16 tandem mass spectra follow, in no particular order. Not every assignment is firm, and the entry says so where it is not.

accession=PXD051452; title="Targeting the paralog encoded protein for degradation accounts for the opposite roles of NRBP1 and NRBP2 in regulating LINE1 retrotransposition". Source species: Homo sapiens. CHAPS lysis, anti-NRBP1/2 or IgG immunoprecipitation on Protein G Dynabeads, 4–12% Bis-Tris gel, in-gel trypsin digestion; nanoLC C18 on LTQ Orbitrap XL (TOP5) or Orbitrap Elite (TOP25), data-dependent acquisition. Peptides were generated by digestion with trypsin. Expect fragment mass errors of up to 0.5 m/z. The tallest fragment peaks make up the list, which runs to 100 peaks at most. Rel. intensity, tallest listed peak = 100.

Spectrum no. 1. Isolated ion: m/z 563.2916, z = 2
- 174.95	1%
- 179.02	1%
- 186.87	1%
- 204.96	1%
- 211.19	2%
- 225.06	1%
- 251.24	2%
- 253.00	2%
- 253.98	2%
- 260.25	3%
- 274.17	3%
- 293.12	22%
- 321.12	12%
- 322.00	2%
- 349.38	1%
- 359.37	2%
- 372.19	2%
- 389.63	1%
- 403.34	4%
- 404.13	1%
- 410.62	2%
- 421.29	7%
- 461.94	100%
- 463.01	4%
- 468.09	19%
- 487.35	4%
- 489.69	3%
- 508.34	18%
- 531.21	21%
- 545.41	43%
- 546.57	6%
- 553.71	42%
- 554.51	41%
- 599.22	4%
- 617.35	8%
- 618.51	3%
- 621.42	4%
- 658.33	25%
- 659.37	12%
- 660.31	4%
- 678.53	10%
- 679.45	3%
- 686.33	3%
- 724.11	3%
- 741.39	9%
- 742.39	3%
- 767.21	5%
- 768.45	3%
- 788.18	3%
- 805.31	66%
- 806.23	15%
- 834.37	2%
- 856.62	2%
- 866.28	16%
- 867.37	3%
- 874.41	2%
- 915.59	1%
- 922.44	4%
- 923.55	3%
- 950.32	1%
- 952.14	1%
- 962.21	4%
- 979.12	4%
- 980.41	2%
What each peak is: y2 (260.25), y4 (487.35), y6 (658.33), y7 (805.31), b2 (321.12), b3 (468.09), b6 (767.21), b7 (866.28), a2 (293.12), y6 iso1 (659.37), y7 iso1 (806.23), b7 iso1 (867.37)
Candidate: (+26.02)-FFM(+15.99)GNQVLK
Confidence: 85%
Alternatives: anything else - 15%
Precursor mass error: -0.2 ppm | Organism: Homo sapiens | Neutral mass: 1124.569 Da

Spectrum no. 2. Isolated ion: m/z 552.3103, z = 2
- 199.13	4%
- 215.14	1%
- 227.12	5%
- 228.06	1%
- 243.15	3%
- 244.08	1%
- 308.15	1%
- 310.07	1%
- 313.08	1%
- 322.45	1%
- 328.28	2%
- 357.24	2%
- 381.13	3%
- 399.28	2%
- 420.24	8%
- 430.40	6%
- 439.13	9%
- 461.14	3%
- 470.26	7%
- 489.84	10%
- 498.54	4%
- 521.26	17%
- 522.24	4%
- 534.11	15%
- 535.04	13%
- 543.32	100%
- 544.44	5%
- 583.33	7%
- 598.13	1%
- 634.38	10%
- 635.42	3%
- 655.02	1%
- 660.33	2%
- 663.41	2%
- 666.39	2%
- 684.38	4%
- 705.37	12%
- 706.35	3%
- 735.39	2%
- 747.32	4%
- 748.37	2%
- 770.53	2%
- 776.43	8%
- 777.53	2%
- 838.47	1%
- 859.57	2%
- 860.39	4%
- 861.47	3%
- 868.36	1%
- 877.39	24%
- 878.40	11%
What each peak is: y3 (420.24), y4 (521.26), y5 (634.38), y6 (705.37), y7 (776.43), y8 (877.39), y8²⁺ (439.13), b2 (227.12), b3 (328.28), b5 (470.26), b6 (583.33), b7 (684.38), y2-NH3 (243.15), y8-NH3 (860.39), b4-H2O (381.13), a2 (199.13), parent-H2O²⁺ (543.32), y4 iso1 (522.24), y5 iso1 (635.42), y6 iso1 (706.35), y7 iso1 (777.53), y8 iso1 (878.40)
Candidate: ILTAALTC(+57.02)P(+15.99)K
Confidence: 75%
Alternatives: anything else - 25%
Neutral mass: 1102.606 Da

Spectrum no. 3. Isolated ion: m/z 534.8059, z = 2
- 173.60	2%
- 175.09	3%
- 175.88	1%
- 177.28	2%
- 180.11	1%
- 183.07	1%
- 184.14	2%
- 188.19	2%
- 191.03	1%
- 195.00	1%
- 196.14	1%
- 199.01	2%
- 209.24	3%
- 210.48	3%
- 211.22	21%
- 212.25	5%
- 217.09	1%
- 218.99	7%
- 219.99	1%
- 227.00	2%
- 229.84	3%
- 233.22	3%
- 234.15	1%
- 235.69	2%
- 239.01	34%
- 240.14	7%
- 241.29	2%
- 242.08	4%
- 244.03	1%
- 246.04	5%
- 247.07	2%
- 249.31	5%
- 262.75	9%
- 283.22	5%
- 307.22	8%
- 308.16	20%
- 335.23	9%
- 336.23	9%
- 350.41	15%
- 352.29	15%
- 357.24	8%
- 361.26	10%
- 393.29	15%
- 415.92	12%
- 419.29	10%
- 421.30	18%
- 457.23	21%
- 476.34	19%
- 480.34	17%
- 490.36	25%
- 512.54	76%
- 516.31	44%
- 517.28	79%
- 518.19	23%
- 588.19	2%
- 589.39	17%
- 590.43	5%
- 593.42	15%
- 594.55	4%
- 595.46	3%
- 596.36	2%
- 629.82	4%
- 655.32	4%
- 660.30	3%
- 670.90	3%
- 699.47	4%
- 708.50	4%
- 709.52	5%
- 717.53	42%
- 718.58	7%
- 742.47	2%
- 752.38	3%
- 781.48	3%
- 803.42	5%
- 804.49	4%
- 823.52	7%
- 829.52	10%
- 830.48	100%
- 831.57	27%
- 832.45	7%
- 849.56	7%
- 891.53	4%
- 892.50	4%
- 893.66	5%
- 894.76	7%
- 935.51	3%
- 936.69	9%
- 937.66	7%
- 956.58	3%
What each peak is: y1 (175.09), y2 (246.04), y6 (717.53), y7 (830.48), y7²⁺ (415.92), b2 (239.01), b3 (352.29), b6 (709.52), b7 (823.52), y4-H2O (457.23), y6-H2O (699.47), y6-H2O²⁺ (350.41), a2 (211.22), y6 iso1 (718.58), y7 iso1 (831.57)
Candidate: (+26.02)-VILEIDNAR
Confidence: 85%
Alternatives: anything else - 15%
Precursor mass error: -0.2 ppm | Neutral mass: 1067.597 Da

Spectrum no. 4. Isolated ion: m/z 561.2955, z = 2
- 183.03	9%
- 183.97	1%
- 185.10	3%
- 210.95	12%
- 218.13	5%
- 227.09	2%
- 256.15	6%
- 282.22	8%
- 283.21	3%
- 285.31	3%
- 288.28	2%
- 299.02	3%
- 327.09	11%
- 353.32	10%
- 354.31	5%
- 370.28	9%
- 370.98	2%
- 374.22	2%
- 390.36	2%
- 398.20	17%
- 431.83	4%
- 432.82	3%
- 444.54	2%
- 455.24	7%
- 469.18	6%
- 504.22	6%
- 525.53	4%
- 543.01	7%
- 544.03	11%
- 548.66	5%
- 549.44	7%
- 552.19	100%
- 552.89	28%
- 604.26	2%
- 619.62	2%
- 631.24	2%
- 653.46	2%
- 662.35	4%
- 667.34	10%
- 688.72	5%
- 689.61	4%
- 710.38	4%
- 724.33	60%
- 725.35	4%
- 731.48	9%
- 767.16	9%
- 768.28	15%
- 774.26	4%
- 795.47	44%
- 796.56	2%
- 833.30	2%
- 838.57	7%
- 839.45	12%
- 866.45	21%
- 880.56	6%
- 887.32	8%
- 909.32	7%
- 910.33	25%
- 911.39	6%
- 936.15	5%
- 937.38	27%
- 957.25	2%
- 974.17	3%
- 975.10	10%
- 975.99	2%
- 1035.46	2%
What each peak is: -
Candidate: no confident match
Neutral mass: 1120.576 Da

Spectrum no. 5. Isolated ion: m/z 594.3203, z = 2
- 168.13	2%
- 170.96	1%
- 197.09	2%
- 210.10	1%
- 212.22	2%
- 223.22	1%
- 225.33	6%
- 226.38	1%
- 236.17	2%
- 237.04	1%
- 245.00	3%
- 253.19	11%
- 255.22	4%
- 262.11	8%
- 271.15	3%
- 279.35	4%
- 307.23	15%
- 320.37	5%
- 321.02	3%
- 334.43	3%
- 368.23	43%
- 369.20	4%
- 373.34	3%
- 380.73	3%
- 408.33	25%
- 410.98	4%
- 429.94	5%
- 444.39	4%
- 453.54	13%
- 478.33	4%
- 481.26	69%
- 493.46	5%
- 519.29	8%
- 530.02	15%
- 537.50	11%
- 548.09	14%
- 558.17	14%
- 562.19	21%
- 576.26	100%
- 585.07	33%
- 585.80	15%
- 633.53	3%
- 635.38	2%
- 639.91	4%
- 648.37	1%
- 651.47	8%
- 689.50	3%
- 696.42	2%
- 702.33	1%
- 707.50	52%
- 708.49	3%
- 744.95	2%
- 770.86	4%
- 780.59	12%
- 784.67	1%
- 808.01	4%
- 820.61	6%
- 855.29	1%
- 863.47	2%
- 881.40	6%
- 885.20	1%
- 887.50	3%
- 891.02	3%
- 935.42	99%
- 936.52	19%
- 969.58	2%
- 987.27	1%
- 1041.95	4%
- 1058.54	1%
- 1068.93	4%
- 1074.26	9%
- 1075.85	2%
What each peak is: y2 (307.23), y3 (408.33), y4 (537.50), y6 (707.50), y7 (820.61), y7²⁺ (410.98), y8 (935.42), b2 (253.19), b3 (368.23), b4 (481.26), b6 (651.47), b7 (780.59), b8 (881.40), y4-H2O (519.29), y6-H2O (689.50), b6-H2O (633.53), b8-H2O (863.47), a2 (225.33), a4 (453.54), parent-H2O²⁺ (585.07), b3 iso1 (369.20), y6 iso1 (708.49), y8 iso1 (936.52)
Candidate: (+26.02)-ILDILGETC(+57.02)K
Confidence: 90%
Alternatives: none found
Precursor mass error: -0.6 ppm | Neutral mass: 1186.626 Da

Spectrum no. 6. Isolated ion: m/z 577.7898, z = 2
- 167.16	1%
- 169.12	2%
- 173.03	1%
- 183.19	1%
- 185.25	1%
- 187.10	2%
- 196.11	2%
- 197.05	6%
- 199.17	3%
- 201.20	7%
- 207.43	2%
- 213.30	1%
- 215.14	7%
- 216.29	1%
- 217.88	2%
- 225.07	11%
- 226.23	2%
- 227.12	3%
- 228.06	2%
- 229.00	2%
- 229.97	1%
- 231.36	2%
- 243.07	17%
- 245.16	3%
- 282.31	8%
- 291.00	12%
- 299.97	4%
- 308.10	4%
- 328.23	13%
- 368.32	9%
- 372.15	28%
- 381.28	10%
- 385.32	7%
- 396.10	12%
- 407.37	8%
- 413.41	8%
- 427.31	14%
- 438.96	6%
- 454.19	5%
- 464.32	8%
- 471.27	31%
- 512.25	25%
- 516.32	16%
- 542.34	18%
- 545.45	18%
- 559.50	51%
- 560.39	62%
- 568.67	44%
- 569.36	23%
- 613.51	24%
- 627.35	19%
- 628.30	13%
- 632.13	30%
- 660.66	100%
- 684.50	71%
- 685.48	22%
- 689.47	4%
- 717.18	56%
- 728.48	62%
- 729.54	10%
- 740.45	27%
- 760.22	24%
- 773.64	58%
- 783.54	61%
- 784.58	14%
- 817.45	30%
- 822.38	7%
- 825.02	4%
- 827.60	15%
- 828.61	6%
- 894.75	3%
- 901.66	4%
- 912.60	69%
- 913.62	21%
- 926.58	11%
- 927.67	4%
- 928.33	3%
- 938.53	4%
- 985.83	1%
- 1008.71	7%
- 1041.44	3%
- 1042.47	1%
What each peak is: y5 (613.51), y6 (684.50), y7 (783.54), y8 (912.60), b2 (243.07), b3 (372.15), b4 (471.27), b5 (542.34), y2-NH3 (201.20), b2-H2O (225.07), a2 (215.14), y4 or y9-H2O²⁺ (512.25), parent-H2O²⁺ (568.67), y6 iso1 (685.48), y7 iso1 (784.58), y8 iso1 (913.62)
Candidate: (+42.01)-AEEVATFFAK
Confidence: 40%
Alternatives: anything else - 60%
Neutral mass: 1153.565 Da

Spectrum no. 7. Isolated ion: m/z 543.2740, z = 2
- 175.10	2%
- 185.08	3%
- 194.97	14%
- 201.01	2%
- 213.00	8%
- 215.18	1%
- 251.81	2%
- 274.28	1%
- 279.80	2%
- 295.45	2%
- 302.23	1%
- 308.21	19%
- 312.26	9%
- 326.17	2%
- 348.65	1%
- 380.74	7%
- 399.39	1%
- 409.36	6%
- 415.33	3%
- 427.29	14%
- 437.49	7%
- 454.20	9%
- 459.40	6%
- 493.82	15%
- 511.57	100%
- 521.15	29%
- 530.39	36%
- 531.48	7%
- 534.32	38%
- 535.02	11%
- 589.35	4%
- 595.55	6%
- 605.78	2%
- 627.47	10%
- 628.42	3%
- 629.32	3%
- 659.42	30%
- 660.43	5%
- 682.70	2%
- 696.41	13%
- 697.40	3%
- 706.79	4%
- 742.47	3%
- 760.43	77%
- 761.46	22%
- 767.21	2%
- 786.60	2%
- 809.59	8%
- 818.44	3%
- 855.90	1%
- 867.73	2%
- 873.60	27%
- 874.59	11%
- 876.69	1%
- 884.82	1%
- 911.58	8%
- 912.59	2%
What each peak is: y1 (175.10), y2 (312.26), y3 (459.40), y4 (530.39), y5 (659.42), y6 (760.43), y6²⁺ (380.74), y7 (873.60), y7²⁺ (437.49), b3 (326.17), b4 (427.29), b6 (627.47), b8 (911.58), y6-H2O (742.47), b3-H2O (308.21), b4-H2O (409.36), parent-H2O²⁺ (534.32), y4 iso1 (531.48), b6 iso1 (628.42), y5 iso1 (660.43), y6 iso1 (761.46), y7 iso1 (874.59), b8 iso1 (912.59)
Candidate: (+26.02)-VSITEAM(+15.99)HR
Confidence: 70%
Alternatives: anything else - 30%
Neutral mass: 1084.533 Da

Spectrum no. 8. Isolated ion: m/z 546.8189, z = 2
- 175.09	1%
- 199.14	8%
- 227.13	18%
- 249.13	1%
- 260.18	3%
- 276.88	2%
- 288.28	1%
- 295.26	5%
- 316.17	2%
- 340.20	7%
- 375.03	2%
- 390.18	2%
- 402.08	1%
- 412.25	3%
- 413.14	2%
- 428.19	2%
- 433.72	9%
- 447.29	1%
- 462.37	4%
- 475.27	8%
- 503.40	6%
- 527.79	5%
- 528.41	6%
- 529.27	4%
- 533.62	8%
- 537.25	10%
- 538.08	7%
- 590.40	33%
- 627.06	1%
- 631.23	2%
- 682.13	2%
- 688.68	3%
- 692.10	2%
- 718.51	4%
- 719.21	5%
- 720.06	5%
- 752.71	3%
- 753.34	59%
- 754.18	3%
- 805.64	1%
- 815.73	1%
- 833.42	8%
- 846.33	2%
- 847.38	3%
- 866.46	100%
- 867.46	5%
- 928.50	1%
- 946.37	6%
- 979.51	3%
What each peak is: y2 (260.18), y5 (590.40), y6 (753.34), y7 (866.46), y7²⁺ (433.72), y8 (979.51), b2 (227.13), b3 (340.20), b4 (503.40), b6 (718.51), b7 (833.42), b8 (946.37), b8-H2O (928.50), a2 (199.14), a4 (475.27), y6 iso1 (754.18), y7 iso1 (867.46)
Candidate: IIIYTNN(+0.98)LK
Confidence: 90%
Alternatives: IIIYTN(+0.98)NLK - 10%
Too few site-determining ions to place the modification firmly.
Precursor mass error: +0.5 ppm | Organism: Homo sapiens | Neutral mass: 1091.623 Da

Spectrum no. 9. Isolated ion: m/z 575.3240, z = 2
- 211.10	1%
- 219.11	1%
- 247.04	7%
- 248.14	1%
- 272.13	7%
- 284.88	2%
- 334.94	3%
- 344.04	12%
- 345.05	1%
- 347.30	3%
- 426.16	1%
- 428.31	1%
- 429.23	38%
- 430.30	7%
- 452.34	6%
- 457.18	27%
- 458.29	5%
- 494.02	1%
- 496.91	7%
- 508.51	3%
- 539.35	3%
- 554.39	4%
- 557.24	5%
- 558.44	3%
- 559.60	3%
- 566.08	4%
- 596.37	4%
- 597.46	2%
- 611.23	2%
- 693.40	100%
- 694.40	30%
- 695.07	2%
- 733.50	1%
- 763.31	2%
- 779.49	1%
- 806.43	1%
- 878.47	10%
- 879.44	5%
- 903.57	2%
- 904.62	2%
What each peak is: y2 (272.13), y5 (539.35), y6 (596.37), y7 (693.40), y7²⁺ (347.30), y9 (903.57), y9²⁺ (452.34), b2 (247.04), b3 (344.04), b4 (457.18), b5 (554.39), b9 (878.47), a2 (219.11), a4 (429.23), b4 iso1 (458.29), y6 iso1 (597.46), y7 iso1 (694.40), b9 iso1 (879.44)
Candidate: (+26.02)-YGPLPGPAVPR
Confidence: 85%
Alternatives: anything else - 15%
Precursor mass error: -0.7 ppm | Organism: Homo sapiens | Neutral mass: 1148.633 Da

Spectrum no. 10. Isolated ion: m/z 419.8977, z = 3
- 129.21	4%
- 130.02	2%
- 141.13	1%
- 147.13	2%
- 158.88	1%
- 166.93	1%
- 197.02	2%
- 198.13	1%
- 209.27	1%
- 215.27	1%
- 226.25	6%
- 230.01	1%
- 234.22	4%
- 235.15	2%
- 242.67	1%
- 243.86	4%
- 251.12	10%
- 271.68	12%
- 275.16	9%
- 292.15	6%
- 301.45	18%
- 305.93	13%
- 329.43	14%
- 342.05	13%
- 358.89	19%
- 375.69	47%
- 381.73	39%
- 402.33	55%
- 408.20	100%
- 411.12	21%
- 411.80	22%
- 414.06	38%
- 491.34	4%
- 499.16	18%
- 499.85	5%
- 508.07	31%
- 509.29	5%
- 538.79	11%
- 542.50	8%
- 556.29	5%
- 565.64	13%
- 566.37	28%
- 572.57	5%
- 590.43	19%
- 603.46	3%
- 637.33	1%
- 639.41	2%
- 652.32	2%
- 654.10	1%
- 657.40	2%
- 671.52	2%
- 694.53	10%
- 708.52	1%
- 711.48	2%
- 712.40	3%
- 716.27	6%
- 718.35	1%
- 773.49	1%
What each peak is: y1 (147.13), y5 (542.50), y5²⁺ (271.68), y6 (657.40), y6²⁺ (329.43), y10³⁺ (381.73), b5²⁺ (301.45), b6 (716.27), b6²⁺ (358.89), b10²⁺ (556.29), y1-H2O (129.21), y6-H2O (639.41), b5-H2O²⁺ (292.15), y9²⁺ or b9²⁺ (508.07), parent-H2O³⁺ (414.06)
Candidate: DKNKN(+0.98)DGLKPK
Confidence: 65%
Alternatives: DKN(+0.98)KNDGLKPK - 30%
Too few site-determining ions to place the modification firmly.
Organism: Homo sapiens | Neutral mass: 1256.671 Da

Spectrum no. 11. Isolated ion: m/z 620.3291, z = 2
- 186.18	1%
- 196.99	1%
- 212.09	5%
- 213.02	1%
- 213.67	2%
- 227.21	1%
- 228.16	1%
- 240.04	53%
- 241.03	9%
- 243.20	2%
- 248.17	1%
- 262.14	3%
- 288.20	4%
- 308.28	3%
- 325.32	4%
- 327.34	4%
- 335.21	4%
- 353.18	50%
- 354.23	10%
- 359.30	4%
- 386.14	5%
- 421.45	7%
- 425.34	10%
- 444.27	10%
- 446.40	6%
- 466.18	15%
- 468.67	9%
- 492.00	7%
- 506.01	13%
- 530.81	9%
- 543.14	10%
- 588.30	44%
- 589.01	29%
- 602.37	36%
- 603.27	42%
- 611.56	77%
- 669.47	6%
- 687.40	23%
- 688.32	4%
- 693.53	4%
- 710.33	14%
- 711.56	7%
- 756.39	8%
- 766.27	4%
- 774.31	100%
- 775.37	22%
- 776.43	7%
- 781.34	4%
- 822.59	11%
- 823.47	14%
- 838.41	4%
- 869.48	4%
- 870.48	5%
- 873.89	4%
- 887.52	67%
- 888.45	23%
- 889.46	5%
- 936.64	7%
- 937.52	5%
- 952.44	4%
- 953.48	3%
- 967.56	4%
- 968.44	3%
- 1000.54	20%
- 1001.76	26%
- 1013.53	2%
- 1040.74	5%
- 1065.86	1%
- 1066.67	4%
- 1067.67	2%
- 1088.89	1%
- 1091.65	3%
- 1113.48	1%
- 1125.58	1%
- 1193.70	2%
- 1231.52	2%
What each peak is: y2 (288.20), y3 (425.34), y5 (687.40), y6 (774.31), y7 (887.52), y7²⁺ (444.27), y8 (1000.54), b2 (240.04), b3 (353.18), b4 (466.18), b8 (952.44), y6-H2O (756.39), y7-H2O (869.48), y7-NH3 (870.48), b3-H2O (335.21), a2 (212.09), a3 (325.32), parent-H2O²⁺ (611.56), b3 iso1 (354.23), y5 iso1 (688.32), y6 iso1 (775.37), y7 iso1 (888.45), b8 iso1 (953.48)
Candidate: (+26.02)-VNILSDM(+15.99)HLR
Confidence: 80%
Alternatives: anything else - 20%
Neutral mass: 1238.644 Da

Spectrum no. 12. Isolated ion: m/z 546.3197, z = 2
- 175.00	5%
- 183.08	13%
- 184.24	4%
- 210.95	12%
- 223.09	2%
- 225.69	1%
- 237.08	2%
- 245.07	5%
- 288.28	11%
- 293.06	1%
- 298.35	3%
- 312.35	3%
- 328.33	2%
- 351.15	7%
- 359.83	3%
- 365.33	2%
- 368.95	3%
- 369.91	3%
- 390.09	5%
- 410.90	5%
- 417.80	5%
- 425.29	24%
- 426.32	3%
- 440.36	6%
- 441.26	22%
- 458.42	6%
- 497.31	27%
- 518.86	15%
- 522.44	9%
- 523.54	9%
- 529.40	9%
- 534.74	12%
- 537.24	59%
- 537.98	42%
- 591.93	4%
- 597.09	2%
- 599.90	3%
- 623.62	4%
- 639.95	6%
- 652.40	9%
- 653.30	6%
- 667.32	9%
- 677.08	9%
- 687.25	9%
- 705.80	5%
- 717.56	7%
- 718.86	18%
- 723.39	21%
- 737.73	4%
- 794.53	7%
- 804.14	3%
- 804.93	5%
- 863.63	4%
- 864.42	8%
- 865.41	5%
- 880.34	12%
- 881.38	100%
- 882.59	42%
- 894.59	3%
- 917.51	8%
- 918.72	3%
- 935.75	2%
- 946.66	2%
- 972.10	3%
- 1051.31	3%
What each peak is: y1 (175.00), y2 (288.28), y3 (425.29), y5 (652.40), y6 (723.39), y7 (794.53), y8 (881.38), y8²⁺ (441.26), b2 (210.95), b5 (440.36), b7 (667.32), b9 (917.51), y8-NH3 (864.42), b4-H2O (351.15), a2 (183.08), parent-H2O²⁺ (537.24), y3 iso1 (426.32), y8-NH3 iso1 (865.41)
Candidate: (+26.02)-AISAANLHLR
Confidence: 80%
Alternatives: anything else - 20%
Neutral mass: 1090.625 Da

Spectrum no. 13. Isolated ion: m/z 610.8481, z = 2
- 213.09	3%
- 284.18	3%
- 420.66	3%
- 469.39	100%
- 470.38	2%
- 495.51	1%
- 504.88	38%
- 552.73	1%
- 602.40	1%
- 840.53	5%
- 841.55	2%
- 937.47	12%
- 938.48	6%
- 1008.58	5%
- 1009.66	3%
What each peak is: y7 (840.53), y7²⁺ (420.66), y8 (937.47), y8²⁺ (469.39), y9 (1008.58), y9²⁺ (504.88), b2 (213.09), b3 (284.18), y7 iso1 (841.55), y8 iso1 (938.48), y9 iso1 (1009.66)
Candidate: VLAPPPE(+14.02)EVQK
Confidence: 20%
Alternatives: VLAPPPEE(+14.02)VQK - 20%; anything else - 60%
Too few site-determining ions to place the modification firmly.
Neutral mass: 1219.682 Da

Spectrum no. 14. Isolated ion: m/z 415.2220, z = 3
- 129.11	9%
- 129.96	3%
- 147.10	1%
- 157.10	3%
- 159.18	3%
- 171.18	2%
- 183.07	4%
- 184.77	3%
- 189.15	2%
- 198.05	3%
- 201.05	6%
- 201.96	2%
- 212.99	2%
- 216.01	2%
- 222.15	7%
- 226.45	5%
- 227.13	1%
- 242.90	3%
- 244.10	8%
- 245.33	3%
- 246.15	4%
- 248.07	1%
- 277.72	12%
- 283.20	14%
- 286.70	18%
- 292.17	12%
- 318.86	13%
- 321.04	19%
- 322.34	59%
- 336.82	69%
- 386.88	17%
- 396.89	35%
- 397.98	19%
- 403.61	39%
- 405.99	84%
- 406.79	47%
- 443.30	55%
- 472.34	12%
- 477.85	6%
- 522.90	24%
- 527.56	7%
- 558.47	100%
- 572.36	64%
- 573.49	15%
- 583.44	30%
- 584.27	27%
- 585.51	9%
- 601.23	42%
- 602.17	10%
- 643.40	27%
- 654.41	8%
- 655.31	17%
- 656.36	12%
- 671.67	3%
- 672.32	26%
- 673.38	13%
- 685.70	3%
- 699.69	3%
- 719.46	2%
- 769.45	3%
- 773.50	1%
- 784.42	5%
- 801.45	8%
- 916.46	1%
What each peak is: y1 (147.10), y2 (244.10), y4 (443.30), y4²⁺ (222.15), y5 (572.36), y5²⁺ (286.70), y6 (643.40), y6²⁺ (322.34), y7²⁺ (386.88), y9²⁺ (522.90), y10²⁺ (558.47), b4 (472.34), b5 (601.23), b6 (672.32), b6²⁺ (336.82), b7 (801.45), y1-H2O (129.11), y5-H2O²⁺ (277.72), b2-NH3 (183.07), b5-H2O²⁺ (292.17), b6-NH3 (655.31), y5 iso1 (573.49), b5 iso1 (602.17), b6 iso1 (673.38)
Candidate: KAE(+14.02)EEAEAKPK
Confidence: 45%
Alternatives: KAEE(+14.02)EAEAKPK - 45%; anything else - 10%
Too few site-determining ions to place the modification firmly.
Organism: Homo sapiens | Neutral mass: 1242.644 Da

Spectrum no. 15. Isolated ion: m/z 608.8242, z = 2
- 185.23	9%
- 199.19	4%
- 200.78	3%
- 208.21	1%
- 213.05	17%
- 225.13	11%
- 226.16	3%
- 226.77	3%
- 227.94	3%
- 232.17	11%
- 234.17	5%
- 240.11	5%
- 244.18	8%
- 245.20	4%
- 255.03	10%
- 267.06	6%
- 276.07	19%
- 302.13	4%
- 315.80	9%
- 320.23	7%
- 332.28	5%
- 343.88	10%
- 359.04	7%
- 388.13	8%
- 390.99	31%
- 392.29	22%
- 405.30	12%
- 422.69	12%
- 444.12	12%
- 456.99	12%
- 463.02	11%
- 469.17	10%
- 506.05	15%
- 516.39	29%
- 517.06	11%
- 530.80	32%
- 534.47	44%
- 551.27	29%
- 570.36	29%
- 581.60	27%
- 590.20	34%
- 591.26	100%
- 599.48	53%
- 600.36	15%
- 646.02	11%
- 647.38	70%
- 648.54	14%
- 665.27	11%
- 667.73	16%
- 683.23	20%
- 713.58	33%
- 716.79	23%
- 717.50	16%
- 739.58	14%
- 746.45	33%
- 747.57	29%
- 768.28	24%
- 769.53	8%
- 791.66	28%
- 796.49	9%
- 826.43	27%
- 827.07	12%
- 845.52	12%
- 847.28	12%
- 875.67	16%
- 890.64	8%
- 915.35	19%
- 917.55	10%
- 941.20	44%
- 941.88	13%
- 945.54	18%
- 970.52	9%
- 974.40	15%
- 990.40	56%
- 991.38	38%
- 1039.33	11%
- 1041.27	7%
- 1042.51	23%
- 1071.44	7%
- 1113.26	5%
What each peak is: y2 (276.07), y3 (390.99), y4 (534.47), y5 (647.38), y6 (746.45), y7 (875.67), y8 (990.40), b5 (570.36), b6 (683.23), b7 (826.43), b9 (1042.51), b6-H2O (665.27), a2 (199.19), parent-H2O²⁺ (599.48), y5 iso1 (648.54), y8 iso1 (991.38)
Candidate: LIDEVIE(+14.02)DTR
Confidence: 85%
Alternatives: anything else - 15%
Precursor mass error: -0.7 ppm | Organism: Homo sapiens | Neutral mass: 1215.634 Da

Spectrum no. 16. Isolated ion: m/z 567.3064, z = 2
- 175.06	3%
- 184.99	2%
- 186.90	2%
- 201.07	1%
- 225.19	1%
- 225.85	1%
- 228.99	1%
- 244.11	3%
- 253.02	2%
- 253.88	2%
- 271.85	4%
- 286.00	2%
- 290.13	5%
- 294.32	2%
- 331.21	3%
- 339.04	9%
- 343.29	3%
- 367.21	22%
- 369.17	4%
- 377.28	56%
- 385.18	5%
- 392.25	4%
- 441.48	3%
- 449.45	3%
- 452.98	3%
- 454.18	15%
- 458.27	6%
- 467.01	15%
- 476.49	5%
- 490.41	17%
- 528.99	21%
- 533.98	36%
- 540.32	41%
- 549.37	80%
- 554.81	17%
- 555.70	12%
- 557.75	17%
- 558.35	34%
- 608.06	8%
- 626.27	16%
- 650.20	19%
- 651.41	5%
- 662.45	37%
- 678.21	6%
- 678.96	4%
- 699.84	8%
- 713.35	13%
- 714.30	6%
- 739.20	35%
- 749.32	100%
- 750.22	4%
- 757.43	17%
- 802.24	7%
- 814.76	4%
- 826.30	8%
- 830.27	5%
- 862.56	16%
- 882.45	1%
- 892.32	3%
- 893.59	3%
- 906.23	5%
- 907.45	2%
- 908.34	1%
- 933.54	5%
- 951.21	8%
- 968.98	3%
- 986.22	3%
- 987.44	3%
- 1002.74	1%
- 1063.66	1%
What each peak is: y2 (290.13), y3 (377.28), y4 (490.41), y6 (662.45), y7 (749.32), y8 (862.56), y9 (933.54), b4 (385.18), b8 (757.43), b4-H2O (367.21), a3 (244.11), parent-H2O²⁺ (558.35), y7 iso1 (750.22)
Candidate: EAALSTALSE(+14.02)K
Confidence: 90%
Alternatives: none found
Precursor mass error: +0.6 ppm | Organism: Homo sapiens | Neutral mass: 1132.598 Da